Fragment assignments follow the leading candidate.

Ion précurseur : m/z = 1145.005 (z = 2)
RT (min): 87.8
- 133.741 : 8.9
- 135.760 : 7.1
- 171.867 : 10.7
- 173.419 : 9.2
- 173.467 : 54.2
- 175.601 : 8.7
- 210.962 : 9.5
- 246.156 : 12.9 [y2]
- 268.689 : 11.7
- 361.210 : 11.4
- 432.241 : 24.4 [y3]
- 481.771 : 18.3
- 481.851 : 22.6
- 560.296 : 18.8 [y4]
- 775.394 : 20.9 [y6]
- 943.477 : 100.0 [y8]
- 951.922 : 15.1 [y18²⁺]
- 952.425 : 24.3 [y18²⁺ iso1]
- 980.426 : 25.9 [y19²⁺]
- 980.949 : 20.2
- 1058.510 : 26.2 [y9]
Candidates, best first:
* ESLGPDSSSGGQEDPASQQWAR 90%
Modifications: none
Monoisotopic mass: 2287.9941 Da
Intensity explained: 58%
Bonds covered: 8 of 21
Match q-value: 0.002
Measured neutral mass: 2287.995 Da

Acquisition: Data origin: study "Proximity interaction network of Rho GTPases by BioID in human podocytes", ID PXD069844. Sample origin: Homo sapiens. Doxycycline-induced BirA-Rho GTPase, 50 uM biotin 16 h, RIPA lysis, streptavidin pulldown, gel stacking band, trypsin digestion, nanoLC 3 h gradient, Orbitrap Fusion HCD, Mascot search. Digestion of the proteins employed trypsin. For these measurements the instrument was Orbitrap Fusion.